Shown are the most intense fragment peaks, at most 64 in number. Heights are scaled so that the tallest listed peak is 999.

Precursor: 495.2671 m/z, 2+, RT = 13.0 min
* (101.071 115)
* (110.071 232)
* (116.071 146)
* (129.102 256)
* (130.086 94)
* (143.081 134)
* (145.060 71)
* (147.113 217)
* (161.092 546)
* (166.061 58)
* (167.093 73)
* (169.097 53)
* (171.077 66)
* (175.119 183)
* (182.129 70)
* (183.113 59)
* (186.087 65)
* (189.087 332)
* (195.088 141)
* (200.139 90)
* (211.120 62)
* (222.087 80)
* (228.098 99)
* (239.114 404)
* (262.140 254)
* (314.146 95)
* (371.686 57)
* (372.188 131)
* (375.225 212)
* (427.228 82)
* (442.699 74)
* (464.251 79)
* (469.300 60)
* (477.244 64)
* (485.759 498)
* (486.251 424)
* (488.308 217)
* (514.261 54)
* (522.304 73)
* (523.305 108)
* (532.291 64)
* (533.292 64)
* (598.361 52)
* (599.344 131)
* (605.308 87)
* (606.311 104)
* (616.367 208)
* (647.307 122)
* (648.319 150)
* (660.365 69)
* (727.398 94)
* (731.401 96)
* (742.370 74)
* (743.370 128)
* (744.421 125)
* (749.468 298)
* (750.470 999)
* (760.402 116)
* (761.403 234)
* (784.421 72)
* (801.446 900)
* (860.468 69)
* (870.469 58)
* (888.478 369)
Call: TSGQQLLDK
Posterior probability: 0.99
Alternatives: none in contention
Precursor mass error: +0.7 ppm
Intensity explained: 42%
Cleavages seen: 8 of 8
Organism: Akkermansia muciniphila
Observed mass: 988.520 Da
Ions assigned:
801.446  y7
161.092  a2
888.478  y8
189.087  b2
129.102  y1-H2O
262.140  y2
488.308  y4
147.113  y1
375.225  y3
616.367  y5
599.344  y5-NH3
744.421  y6
101.071  imm Q
228.098  b3-H2O
314.146  GQQ internal
130.086  y1-NH3
727.398  y6-NH3
427.228  GQQL internal
784.421  y7-NH3
171.077  b2-H2O
870.469  y8-H2O
598.361  y5-H2O

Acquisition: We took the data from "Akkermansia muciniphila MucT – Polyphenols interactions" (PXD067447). Taxonomy: Akkermansia muciniphila ATCC BAA-835. Peptides were generated by digestion with trypsin. These are HCD spectra acquired on Orbitrap Exploris 480.